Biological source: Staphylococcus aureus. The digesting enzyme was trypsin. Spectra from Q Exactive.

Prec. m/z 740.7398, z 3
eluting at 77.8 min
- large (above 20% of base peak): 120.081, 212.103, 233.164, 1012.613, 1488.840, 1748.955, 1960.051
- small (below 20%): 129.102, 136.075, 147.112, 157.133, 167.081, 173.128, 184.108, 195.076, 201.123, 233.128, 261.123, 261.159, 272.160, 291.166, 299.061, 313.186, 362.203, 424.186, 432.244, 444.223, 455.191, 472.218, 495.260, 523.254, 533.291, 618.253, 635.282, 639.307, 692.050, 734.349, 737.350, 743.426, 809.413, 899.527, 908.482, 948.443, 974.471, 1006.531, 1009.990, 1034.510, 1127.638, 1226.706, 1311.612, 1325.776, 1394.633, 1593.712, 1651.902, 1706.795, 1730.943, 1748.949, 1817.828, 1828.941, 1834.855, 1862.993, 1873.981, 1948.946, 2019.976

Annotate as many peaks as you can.
| m/z | ion |
|---|---|
| 147.112 | y1 |
| 432.244 | y4 |
| 533.291 | y5 |
| 743.426 | y7 |
| 899.527 | y8 |
| 1012.613 | y9 |
| 1127.638 | y10 |
| 1226.706 | y11 |
| 1325.776 | y12 |
| 1488.840 | y13 |
| 1651.902 | y14 |
| 1748.955 | y15 |
| 1862.993 | y16 |
| 1960.051 | y17 |
| 261.159 | b2 |
| 129.102 | y1-H2O |
| 1730.943 | y15-H2O |
| 1828.941 | b16-NH3 |
| 233.164 | a2 |
| 184.108 | int(PN-CO) |
| 212.103 | int(PN) |
| 233.128 | int(PY-CO) |
| 261.123 | int(PY) |
| 272.160 | int(LTG) |
| 424.186 | int(PYY) |
| 472.218 | int(PNPY) |
| 523.254 | int(PYYV) |
| 635.282 | int(PNPYY) |
| 734.349 | int(PNPYYV) |
| 737.350 | int(PYYVVD) |
| 120.081 | immonium F |
| 136.075 | immonium Y |

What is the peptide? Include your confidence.
FLPNPYYVVDLRPLTGLDK (99%)

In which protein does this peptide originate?
Nucleotide-binding protein SAV0765 (SAV0765, P67108), residues 200 to 218.

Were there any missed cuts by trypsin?
No site was missed.

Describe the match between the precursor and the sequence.
By calculation the m/z is 740.7403, which means an error of -0.7 ppm.